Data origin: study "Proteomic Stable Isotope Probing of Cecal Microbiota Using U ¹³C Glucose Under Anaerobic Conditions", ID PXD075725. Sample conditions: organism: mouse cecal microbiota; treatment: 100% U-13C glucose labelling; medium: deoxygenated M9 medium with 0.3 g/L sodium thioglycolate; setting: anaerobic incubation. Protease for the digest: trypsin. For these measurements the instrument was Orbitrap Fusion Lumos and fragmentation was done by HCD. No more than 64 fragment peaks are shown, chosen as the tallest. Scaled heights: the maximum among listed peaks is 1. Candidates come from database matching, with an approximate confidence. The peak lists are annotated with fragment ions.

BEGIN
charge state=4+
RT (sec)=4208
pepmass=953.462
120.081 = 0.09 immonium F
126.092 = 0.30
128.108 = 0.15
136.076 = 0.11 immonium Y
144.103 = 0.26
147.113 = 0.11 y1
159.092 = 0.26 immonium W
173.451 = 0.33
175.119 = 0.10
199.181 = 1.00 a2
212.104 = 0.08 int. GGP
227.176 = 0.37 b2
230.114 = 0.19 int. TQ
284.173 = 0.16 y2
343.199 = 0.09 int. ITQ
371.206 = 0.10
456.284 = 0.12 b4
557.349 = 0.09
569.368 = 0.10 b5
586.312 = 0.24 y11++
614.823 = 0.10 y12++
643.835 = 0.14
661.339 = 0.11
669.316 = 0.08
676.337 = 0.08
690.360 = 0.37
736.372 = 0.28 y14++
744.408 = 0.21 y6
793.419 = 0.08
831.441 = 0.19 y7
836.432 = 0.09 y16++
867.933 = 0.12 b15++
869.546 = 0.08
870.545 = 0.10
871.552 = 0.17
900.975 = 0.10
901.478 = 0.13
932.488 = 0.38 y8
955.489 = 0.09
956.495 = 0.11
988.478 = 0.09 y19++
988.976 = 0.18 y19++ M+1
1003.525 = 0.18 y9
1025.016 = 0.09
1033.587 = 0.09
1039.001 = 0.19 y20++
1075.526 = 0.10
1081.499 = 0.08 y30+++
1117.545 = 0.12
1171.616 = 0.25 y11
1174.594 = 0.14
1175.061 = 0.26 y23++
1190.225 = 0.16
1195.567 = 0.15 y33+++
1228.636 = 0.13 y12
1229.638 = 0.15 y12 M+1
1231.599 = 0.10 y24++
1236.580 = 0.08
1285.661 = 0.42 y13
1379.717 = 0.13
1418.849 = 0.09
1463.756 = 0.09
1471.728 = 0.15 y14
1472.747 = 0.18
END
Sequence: LITQLFGEHM[Oxidation]YISNATGC[Carbamidomethyl]SSIWGGPAATSPYTVHK
Probability: 98%
Formula: C170H256N44O52S2
Monoisotopic mass: 3809.8182 Da
Share of listed intensity explained: 61%
Cleavages seen: 18 of 34
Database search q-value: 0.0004